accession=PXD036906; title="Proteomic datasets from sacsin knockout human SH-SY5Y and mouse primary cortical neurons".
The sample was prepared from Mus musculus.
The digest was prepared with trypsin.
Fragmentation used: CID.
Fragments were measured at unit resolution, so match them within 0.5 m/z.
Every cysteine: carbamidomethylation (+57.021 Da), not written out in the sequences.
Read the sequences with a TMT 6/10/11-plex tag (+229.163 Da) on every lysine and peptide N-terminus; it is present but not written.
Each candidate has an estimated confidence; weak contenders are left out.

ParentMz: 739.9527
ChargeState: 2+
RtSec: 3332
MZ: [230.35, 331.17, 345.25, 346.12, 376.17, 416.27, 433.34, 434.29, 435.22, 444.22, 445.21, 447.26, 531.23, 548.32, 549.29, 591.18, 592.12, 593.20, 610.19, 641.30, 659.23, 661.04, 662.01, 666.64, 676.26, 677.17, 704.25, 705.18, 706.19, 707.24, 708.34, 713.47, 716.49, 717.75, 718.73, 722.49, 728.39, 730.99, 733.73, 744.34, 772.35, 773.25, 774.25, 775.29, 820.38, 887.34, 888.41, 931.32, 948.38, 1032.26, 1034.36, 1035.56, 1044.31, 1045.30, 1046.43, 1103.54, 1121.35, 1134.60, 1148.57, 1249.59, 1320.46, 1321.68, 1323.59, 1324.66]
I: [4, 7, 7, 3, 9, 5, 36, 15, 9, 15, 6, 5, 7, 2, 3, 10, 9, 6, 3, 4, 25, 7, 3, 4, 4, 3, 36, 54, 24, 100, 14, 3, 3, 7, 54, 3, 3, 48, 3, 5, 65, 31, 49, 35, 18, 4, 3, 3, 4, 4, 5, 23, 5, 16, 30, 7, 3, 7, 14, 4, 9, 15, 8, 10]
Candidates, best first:
  TLSQLPYAK (prob. 99%)
PTMs: only the fixed ones; Elemental formula: C63[13C]8H117N13[15N]2O18; Calculated monoisotopic mass: 1477.8910 Da; Intensity explained: 44%; Cleavages seen: 8 of 8; Observed mass: 1477.891 Da; Order not fixed by the main ion series: none
Fragment annotation: 331.17 -> b1 | 376.17 -> y1 | 416.27 -> a2 | 444.22 -> b2 | 445.21 -> b2 13C | 447.26 -> y2 | 531.23 -> b3 | 610.19 -> y3 | 641.30 -> b4-H2O | 659.23 -> b4 | 707.24 -> y4 | 708.34 -> y4 13C | 730.99 -> p-H2O²⁺ | 744.34 -> a5 | 772.35 -> b5 | 773.25 -> b5 13C | 820.38 -> y5 | 948.38 -> y6 | 1035.56 -> y7 | 1103.54 -> b8 | 1148.57 -> y8